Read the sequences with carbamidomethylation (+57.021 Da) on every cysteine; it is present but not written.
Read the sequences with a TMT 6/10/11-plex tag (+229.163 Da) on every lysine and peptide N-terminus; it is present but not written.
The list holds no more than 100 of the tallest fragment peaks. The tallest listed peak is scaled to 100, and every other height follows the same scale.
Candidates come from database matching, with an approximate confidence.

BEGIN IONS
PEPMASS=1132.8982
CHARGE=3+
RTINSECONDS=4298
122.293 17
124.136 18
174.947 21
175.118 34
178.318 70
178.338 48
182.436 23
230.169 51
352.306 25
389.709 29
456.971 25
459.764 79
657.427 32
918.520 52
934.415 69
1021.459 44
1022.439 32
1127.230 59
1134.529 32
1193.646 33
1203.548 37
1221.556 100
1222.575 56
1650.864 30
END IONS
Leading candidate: MTNNEDSLSPTSSTLSNLELDAAEKDR
Assignment confidence: uncertain, 60%
Alternatives: other (uncertain, 40%)
Measured neutral mass: 3395.673 Da
Fragment matches: y1 = 175.118, y6 = 918.520, y6(2+) = 459.764, b6 = 934.415, b8 = 1134.529, b9 = 1221.556, b9-H2O = 1203.548, precursor-NH3(3+) = 1127.230, cleaved tag = 230.169

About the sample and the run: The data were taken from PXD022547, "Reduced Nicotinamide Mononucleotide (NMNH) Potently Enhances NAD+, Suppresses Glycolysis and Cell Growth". Derived from Homo sapiens. Recorded for this sample: material: cultured cells. Digestion was done with trypsin. Spectra from Orbitrap Fusion Lumos, fragmentation method HCD.